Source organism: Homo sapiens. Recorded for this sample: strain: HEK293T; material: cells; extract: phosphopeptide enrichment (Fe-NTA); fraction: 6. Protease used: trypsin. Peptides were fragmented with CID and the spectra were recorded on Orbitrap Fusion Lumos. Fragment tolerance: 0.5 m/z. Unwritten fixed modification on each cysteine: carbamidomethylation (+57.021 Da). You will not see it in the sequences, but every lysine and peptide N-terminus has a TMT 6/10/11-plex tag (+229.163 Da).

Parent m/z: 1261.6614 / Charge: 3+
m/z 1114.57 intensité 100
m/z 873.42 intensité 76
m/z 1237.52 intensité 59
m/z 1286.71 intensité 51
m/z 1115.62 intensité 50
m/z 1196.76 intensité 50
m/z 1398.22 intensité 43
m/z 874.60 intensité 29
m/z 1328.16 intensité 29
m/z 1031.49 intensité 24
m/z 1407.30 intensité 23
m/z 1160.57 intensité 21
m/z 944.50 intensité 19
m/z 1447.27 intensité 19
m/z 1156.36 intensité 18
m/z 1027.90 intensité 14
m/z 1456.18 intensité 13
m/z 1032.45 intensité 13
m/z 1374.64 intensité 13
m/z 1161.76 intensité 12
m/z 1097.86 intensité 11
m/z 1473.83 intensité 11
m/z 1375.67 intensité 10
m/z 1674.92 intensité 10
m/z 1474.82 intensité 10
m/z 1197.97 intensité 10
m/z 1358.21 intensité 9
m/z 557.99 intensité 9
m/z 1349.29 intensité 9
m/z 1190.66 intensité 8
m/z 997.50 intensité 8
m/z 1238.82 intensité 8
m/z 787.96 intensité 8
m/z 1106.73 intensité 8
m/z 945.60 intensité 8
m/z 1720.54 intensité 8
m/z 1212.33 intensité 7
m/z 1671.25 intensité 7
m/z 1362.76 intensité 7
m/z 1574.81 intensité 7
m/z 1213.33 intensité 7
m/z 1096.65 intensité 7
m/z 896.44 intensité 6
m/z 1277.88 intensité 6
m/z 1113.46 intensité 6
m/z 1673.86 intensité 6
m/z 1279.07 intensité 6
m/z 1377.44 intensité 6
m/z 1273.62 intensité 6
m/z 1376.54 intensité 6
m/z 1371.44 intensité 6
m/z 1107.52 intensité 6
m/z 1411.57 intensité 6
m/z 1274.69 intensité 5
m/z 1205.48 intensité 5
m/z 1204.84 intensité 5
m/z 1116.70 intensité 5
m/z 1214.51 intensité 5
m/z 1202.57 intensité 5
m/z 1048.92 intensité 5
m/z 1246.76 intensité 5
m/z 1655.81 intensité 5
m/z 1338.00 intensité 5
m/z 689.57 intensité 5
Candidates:
1. DS(+79.97)ELKTPPS(+79.97)VGPPSVTVVTLESAPSALEK - 30%
2. DS(+79.97)ELKTPPSVGPPS(+79.97)VTVVTLESAPSALEK - 20%
3. DS(+79.97)ELKT(+79.97)PPSVGPPSVTVVTLESAPSALEK - 10%
4. DSELKT(+79.97)PPS(+79.97)VGPPSVTVVTLESAPSALEK - 10%
Localization is not certain.
Neutral mass: 3781.962 Da
Assignments, assuming the first:
- b(6)-98^2, 557.99
- b(10)-98^2, 787.96
- y(6), 873.42
- y(6) isotope, 874.60
- y(7), 944.50
- y(7) isotope, 945.60
- y(18)^2, 1027.90
- y(8), 1031.49
- y(8) isotope, 1032.45
- y(20)-18^2, 1096.65
- b(17)-98^2, 1106.73
- b(6)-98, 1114.57
- b(6)-98 isotope, 1115.62
- b(18)-98^2, 1156.36
- y(9), 1160.57
- y(9) isotope, 1161.76
- y(22)^2, 1237.52
- b(19)-18^2, 1246.76
- y(10), 1273.62
- y(10) isotope, 1274.69
- b(22)-98^2, 1371.44
- y(11), 1374.64
- y(11) isotope, 1375.67
- b(23)^2, 1456.18
- y(12), 1473.83
- y(12) isotope, 1474.82
- y(14), 1673.86